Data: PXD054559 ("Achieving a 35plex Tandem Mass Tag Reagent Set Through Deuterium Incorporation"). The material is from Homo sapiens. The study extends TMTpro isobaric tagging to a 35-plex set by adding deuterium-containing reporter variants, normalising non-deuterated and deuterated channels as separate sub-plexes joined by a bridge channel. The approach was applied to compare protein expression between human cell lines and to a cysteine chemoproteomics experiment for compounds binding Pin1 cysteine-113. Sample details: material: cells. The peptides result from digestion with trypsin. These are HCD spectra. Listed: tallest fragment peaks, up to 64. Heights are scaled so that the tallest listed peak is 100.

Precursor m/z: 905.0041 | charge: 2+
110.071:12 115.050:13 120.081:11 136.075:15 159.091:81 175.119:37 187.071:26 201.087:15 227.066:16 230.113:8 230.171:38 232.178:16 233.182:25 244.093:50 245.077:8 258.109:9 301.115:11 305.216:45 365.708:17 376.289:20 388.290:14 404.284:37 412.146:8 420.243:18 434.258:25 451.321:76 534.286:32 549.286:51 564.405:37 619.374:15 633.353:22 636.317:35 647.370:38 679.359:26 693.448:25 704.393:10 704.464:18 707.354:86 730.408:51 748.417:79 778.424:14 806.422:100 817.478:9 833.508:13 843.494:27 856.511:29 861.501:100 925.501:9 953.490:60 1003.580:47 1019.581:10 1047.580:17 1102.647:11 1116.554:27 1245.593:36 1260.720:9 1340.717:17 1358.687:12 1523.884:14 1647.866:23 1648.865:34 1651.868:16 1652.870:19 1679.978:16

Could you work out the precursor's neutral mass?
First m/z − 1.00728, then × 2: 1807.994 Da.

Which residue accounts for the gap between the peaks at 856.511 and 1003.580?
Gap: 147.069 | Match: phenylalanine (F) | Residue mass: 147.068

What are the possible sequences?
[TMTpro]-EDSAVFYELK[TMTpro], probability 99%

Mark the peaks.
451.321 y1+ | 564.405 y2+ | 693.448 y3+ | 856.511 y4+ | 1003.580 y5+ | 1102.647 y6+ | 1260.720 y8+ | 434.258 b1+ | 549.286 b2+ | 636.317 b3+ | 707.354 b4+ | 806.422 b5+ | 953.490 b6+ | 1116.554 b7+ | 1245.593 b8+ | 1358.687 b9+ | 679.359 a4+ | 778.424 a5+ | 925.501 a6+ | 120.081 immonium F | 136.075 immonium Y | 305.216 tag ion

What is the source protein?
Probable ATP-dependent RNA helicase DDX23 (DDX23, Q9BUQ8), residues 771 to 780.

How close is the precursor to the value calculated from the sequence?
The m/z calculates to 904.9999, so the error is +4.6 ppm.